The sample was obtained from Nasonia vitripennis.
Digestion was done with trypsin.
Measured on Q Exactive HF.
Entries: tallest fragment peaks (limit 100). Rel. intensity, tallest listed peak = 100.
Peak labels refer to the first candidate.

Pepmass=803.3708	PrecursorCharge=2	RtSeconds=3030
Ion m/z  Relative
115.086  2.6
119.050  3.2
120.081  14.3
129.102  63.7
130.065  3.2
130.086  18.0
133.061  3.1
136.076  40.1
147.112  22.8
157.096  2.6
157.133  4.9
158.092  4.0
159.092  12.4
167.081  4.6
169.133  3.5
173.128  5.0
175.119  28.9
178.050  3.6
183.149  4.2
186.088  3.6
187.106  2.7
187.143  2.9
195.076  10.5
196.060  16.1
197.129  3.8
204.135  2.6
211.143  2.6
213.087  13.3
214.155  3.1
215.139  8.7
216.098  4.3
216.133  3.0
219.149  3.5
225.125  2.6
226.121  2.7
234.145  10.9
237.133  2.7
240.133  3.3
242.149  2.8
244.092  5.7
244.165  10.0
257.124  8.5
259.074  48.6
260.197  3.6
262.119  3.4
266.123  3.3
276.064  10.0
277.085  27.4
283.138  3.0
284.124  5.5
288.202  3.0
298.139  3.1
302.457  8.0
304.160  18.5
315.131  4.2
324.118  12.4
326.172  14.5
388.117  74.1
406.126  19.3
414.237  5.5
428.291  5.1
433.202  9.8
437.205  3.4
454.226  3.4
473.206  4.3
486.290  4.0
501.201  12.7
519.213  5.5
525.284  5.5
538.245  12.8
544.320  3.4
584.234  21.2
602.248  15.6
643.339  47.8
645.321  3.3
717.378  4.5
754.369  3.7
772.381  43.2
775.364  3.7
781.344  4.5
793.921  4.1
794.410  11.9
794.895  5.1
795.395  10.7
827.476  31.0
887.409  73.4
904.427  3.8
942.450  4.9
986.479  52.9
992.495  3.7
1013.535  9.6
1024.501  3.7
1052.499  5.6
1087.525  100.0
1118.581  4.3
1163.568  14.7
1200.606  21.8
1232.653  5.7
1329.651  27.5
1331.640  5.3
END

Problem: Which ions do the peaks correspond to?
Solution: 158.092 [y1-NH3]; 175.119 [y1]; 183.149 [int. PI-CO]; 187.143 [int. LT-CO]; 197.129 [int. LT-H2O]; 211.143 [int. PI]; 213.087 [b2-CH4SO]; 215.139 [int. LT]; 259.074 [b2-H2O]; 277.085 [b2]; 304.160 [y2]; 388.117 [b3-H2O]; 406.126 [b3]; 433.202 [y3]; 501.201 [b4-H2O]; 519.213 [b4]; 602.248 [b5-H2O]; 643.339 [y5]; 754.369 [y6-H2O]; 772.381 [y6]; 887.409 [y7]; 986.479 [y8]; 1087.525 [y9]; 1200.606 [y10]; 1329.651 [y11]

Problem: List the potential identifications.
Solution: EM[Oxidation]ELTVDEPIEER (99%)

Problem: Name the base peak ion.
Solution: Peak m/z 1087.525 -> y9: the last 9 residues (TVDEPIEER), charge 1+.

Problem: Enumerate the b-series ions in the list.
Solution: b2, b3 and b4.

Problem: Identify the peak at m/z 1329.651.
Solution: m/z 1329.651 is due to y11, that is, the last 11 residues (ELTVDEPIEER), charge 1+.